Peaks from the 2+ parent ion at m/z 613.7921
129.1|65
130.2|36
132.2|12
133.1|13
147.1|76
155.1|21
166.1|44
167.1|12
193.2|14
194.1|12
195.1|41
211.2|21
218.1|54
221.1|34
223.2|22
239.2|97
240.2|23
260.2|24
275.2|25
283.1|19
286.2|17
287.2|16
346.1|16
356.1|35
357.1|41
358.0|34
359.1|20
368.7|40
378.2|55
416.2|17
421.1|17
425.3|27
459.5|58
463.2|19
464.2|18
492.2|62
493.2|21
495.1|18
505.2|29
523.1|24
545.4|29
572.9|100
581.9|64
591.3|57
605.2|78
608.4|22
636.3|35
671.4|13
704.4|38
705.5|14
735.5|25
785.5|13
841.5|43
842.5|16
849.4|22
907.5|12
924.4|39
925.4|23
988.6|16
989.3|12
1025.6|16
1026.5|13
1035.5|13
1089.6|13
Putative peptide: HTM(ox)HIVNC(cam)AK
Match confidence: secure
Lower-ranked matches: -
Modified residues: oxidation on M3 and carbamidomethylation on C8
Mass error: +0.0 ppm
Matched intensity: 47%
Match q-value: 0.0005
Residues the ladder does not order: none
Labelled peaks:
129.1|65 <y1-H2O>
130.2|36 <?>
132.2|12 <?>
133.1|13 <?>
147.1|76 <y1>
155.1|21 <?>
166.1|44 <?>
167.1|12 <?>
193.2|14 <?>
194.1|12 <?>
195.1|41 <?>
211.2|21 <a2>
218.1|54 <y2>
221.1|34 <b2-H2O>
223.2|22 <?>
239.2|97 <b2>
240.2|23 <?>
260.2|24 <?>
275.2|25 <?>
283.1|19 <?>
286.2|17 <?>
287.2|16 <?>
346.1|16 <?>
356.1|35 <?>
357.1|41 <?>
358.0|34 <?>
359.1|20 <?>
368.7|40 <?>
378.2|55 <y3>
416.2|17 <?>
421.1|17 <?>
425.3|27 <b7++>
459.5|58 <?>
463.2|19 <?>
464.2|18 <?>
492.2|62 <y4>
493.2|21 <y4 13C>
495.1|18 <?>
505.2|29 <?>
523.1|24 <?>
545.4|29 <y9++>
572.9|100 <?>
581.9|64 <?>
591.3|57 <y5>
605.2|78 <p-H2O++>
608.4|22 <a5>
636.3|35 <b5>
671.4|13 <?>
704.4|38 <y6>
705.5|14 <y6 13C>
735.5|25 <b6>
785.5|13 <?>
841.5|43 <y7>
842.5|16 <y7 13C>
849.4|22 <b7>
907.5|12 <?>
924.4|39 <?>
925.4|23 <?>
988.6|16 <y8>
989.3|12 <?>
1025.6|16 <?>
1026.5|13 <?>
1035.5|13 <?>
1089.6|13 <y9>

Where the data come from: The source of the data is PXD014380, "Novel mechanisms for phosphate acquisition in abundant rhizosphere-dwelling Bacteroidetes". Source organism: Flavobacterium sp. 316. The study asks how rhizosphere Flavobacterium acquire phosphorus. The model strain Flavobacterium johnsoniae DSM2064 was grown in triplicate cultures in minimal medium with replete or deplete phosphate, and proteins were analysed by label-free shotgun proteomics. Sample conditions: strain: DSM2064 (UW101); treatment: phosphate replete; dose: 1.4 mM KH2PO4; medium: Minimal A medium with glucose. Digestion: trypsin. Instrument: Orbitrap Fusion ETD. The fragment scans are low resolution (about ±0.5 m/z).